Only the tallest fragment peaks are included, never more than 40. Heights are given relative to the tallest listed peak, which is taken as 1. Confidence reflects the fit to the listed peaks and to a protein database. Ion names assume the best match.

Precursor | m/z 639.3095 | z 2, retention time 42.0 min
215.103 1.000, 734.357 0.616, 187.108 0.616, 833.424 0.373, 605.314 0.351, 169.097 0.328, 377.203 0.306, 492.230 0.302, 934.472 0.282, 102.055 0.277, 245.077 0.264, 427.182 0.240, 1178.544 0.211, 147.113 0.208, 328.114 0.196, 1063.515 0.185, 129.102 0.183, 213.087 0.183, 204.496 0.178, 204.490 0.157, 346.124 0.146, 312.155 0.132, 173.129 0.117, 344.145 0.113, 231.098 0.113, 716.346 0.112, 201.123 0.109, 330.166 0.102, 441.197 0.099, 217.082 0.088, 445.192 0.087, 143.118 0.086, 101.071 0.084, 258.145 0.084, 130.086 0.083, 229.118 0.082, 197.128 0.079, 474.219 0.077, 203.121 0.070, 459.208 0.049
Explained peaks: 102.055 [immonium E] | 129.102 [y1-H2O] | 130.086 [y1-NH3] | 147.113 [y1] | 173.129 [int. TV-CO] | 187.108 [a2] | 201.123 [int. TV] | 213.087 [int. ET-H2O] | 215.103 [b2] | 217.082 [int. DT] | 229.118 [int. VE] | 231.098 [int. ET] | 245.077 [int. DE] | 258.145 [y2-H2O] | 312.155 [int. ETV-H2O] | 328.114 [int. DET-H2O] | 330.166 [int. ETV] | 344.145 [b3] | 346.124 [int. DET] | 377.203 [y3] | 427.182 [b4-H2O] | 445.192 [b4] | 459.208 [int. ETVE] | 474.219 [y4-H2O] | 492.230 [y4] | 605.314 [y5] | 716.346 [y6-H2O] | 734.357 [y6] | 833.424 [y7] | 934.472 [y8] | 1063.515 [y9] | 1178.544 [y10]
Peptide matches: {"VDETVEIDTEK": "near certain"}
Modified residues: none
Molecular formula: C53H88N12O24
Theoretical neutral mass: 1276.6034 Da
Cleavages seen: 9 of 10
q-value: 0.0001
Residues whose order the peaks leave open: T9-E10

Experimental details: The digest was prepared with trypsin. MS/MS acquired on Q Exactive.